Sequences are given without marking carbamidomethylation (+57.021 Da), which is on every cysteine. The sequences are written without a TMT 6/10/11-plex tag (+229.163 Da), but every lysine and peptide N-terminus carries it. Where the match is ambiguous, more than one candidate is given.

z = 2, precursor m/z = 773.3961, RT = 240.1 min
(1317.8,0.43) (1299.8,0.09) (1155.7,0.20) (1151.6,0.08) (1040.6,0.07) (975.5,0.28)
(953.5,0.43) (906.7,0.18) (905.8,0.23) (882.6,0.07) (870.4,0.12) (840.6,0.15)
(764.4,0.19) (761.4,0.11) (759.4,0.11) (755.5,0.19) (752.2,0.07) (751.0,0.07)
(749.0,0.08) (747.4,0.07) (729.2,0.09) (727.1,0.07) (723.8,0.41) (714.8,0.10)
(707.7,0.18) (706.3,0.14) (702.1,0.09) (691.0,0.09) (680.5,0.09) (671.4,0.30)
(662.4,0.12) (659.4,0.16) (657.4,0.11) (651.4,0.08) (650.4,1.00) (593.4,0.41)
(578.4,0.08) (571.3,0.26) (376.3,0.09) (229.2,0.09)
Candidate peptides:
1) NNLPTAISDWW | near certain
Theoretical neutral mass: 1544.7826 Da; Bonds covered: 5 of 10; From protein: Flavin-containing monooxygenase 3 (Fmo3, Q9EQ76); Residues: 245-255; Protein's organism: Rattus norvegicus; Measured neutral mass: 1544.778 Da; Cleavage: one end was not made by the enzyme
Interpreted peaks: 593.4 is y4, 706.3 is y5, 975.5 is y8, 571.3 is b3, 840.6 is b6, 953.5 is b7, 1040.6 is b8, 1155.7 is b9, 759.4 is y6-H2O, 650.4 is b4-H2O, 764.4 is p-H2O(2+)

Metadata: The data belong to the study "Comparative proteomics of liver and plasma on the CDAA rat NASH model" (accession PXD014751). The material is from Rattus norvegicus. Conditions of this sample: strain: Han Wistar (RjHan:WI); time: 12 weeks on diet; diet: CDAA and CSAA animals mixed in one TMT plex. Digestion protease: trypsin. Data were collected with CID fragmentation on Orbitrap Fusion Lumos. Expect fragment mass errors of up to 0.5 m/z.